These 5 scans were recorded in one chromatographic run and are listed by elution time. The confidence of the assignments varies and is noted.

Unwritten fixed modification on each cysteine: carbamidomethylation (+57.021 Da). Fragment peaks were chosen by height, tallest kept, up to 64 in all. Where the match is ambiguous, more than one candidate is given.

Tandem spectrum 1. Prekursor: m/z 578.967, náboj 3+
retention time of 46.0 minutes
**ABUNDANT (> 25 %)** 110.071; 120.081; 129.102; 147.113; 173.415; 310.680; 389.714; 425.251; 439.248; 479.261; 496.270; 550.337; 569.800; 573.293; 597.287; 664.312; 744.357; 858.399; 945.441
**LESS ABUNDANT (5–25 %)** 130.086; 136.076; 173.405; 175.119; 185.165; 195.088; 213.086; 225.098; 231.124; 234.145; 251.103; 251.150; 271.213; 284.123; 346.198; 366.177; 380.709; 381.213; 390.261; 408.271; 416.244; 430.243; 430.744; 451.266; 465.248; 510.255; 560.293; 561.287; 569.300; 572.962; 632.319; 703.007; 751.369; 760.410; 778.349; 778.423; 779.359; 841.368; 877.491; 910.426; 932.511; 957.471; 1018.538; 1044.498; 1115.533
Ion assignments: [(147.113, "y1"), (234.145, "y2"), (381.213, "y3"), (510.255, "y4"), (597.287, "y5"), (744.357, "y6"), (858.399, "y7"), (957.471, "y8"), (1044.498, "y9"), (1115.533, "y10"), (664.312, "y12 2+"), (271.213, "b2"), (408.271, "b3"), (310.680, "b5 2+"), (346.198, "b6 2+"), (778.423, "b7"), (389.714, "b7 2+"), (877.491, "b8"), (439.248, "b8 2+"), (496.270, "b9 2+"), (569.800, "b10 2+"), (751.369, "b13 2+"), (129.102, "y1-H2O"), (130.086, "y1-NH3"), (841.368, "y7-NH3"), (390.261, "b3-H2O"), (760.410, "b7-H2O"), (380.709, "b7-H2O 2+"), (430.243, "b8-H2O 2+"), (561.287, "b10-NH3 2+"), (572.962, "p-H2O 3+"), (573.293, "p-NH3 3+"), (213.086, "internal PD"), (284.123, "internal PDA"), (110.071, "Imm-H"), (120.081, "Imm-F")]
Peptide: KK(+14.02)HPDASVNFSEFSK (confidence 70%); or K(+14.02)KHPDASVNFSEFSK (confidence 15%)
The peaks do not settle the modification site.
From protein: High mobility group protein B1 (HMGB1, P09429)

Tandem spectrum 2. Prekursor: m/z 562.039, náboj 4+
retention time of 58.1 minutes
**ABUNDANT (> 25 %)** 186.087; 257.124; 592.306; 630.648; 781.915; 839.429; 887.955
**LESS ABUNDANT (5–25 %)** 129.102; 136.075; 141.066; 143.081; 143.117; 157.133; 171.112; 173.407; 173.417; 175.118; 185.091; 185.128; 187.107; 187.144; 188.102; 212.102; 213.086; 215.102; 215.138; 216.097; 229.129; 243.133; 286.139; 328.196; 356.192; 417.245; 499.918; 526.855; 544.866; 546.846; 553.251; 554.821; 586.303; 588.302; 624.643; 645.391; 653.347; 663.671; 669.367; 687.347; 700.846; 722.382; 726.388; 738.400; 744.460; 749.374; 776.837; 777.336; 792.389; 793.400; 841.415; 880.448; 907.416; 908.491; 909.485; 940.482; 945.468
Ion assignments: [(645.391, "y6"), (744.460, "y7"), (653.347, "y12 2+"), (738.400, "y14 2+"), (781.915, "y15 2+"), (839.429, "y16 2+"), (887.955, "y17 2+"), (592.306, "y17 3+"), (945.468, "y18 2+"), (630.648, "y18 3+"), (663.671, "y19 3+"), (687.347, "y20 3+"), (186.087, "b3"), (257.124, "b4"), (356.192, "b5"), (129.102, "y1-H2O"), (187.107, "y2-NH3"), (229.129, "a4"), (328.196, "a5"), (143.081, "internal AA"), (143.117, "internal AV-CO"), (171.112, "internal AV"), (185.091, "internal DP-CO"), (213.086, "internal DP"), (215.102, "internal VD"), (215.138, "internal LE-CO"), (243.133, "internal LE"), (286.139, "internal AVD")]
Peptide: GGAAVDPDSGLEHSAHVLEK(+14.02)GGK (confidence 30%); or GGAAVDPDSGLEHSAHVLE(+14.02)KGGK (confidence 5%)
The peaks do not settle the modification site.

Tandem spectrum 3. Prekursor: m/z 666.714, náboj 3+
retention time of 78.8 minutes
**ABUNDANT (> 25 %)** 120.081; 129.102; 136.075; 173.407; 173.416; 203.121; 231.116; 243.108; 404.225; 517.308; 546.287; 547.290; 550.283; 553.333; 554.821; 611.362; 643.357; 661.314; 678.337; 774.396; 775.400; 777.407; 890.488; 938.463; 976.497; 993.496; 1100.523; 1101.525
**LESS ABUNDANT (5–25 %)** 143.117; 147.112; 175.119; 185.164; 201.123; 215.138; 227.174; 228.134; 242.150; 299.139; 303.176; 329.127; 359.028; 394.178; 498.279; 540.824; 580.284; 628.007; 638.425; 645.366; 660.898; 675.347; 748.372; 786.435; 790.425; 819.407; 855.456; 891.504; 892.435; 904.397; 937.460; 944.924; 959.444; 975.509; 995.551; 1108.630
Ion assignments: [(147.112, "y1"), (550.283, "y6"), (678.337, "y7"), (777.407, "y8"), (890.488, "y9"), (995.551, "b10"), (498.279, "b10 2+"), (1108.630, "b11"), (554.821, "b11 2+"), (611.362, "b12 2+"), (660.898, "b13 2+"), (129.102, "y1-H2O"), (661.314, "y7-NH3"), (855.456, "y18-H2O 2+")]
Peptide: K(+14.02)KPAGPSVSELIVQAASSSK (confidence 20%); or KK(+14.02)PAGPSVSELIVQAASSSK (confidence 15%)
The peaks do not settle the modification site.

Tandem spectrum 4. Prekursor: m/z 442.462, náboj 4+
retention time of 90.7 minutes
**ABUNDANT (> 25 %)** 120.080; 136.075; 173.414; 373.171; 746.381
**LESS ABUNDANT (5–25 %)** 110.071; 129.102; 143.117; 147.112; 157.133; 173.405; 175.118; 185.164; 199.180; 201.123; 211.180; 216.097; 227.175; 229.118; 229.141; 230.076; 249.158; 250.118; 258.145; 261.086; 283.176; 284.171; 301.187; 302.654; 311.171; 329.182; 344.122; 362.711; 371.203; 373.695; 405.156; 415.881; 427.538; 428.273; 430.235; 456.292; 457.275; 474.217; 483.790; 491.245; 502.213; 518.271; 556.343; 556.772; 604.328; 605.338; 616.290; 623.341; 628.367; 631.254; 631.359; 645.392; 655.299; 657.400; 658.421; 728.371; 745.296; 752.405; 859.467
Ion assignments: nothing assigned
Peptide: none found

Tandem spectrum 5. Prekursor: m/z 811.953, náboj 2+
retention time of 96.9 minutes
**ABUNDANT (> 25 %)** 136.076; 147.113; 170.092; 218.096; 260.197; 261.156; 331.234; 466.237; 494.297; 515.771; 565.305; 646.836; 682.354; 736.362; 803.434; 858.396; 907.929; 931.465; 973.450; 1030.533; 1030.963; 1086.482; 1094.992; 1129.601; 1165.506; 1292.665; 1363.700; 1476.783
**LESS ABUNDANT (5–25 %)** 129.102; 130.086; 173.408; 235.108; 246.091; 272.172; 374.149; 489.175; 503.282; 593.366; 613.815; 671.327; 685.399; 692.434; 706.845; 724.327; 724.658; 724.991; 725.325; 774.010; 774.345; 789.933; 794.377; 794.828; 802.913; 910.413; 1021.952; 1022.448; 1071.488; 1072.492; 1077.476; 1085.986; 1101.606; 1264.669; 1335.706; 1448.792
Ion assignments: [(147.113, "y1"), (260.197, "y2"), (331.234, "y3"), (494.297, "y4"), (593.366, "y5"), (692.434, "y6"), (685.399, "b6"), (931.465, "b8"), (466.237, "b8 2+"), (1030.533, "b9"), (515.771, "b9 2+"), (1129.601, "b10"), (565.305, "b10 2+"), (1292.665, "b11"), (646.836, "b11 2+"), (1363.700, "b12"), (682.354, "b12 2+"), (1476.783, "b13"), (129.102, "y1-H2O"), (130.086, "y1-NH3"), (1448.792, "y13-H2O"), (1101.606, "a10"), (1264.669, "a11"), (1335.706, "a12"), (803.434, "p-NH3 2+"), (235.108, "internal YA"), (136.076, "Imm-Y")]
Peptide: RK(+27.99)TVTAMDVVYALK (confidence 45%); or (+27.99)-RKTVTAMDVVYALK (confidence 20%); or RKTVT(+27.99)AMDVVYALK (confidence 5%); or RKT(+27.99)VTAMDVVYALK (confidence 5%)
The peaks do not settle the modification site.

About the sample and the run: The sample analysed here came from Homo sapiens. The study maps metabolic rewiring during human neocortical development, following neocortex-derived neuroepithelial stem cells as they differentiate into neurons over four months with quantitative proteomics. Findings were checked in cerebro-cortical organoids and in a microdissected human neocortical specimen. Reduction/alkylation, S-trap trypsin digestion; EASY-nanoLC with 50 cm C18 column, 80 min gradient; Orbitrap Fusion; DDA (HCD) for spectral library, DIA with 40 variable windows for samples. Digestion enzyme: trypsin. Recorded with HCD fragmentation (instrument: Orbitrap Fusion).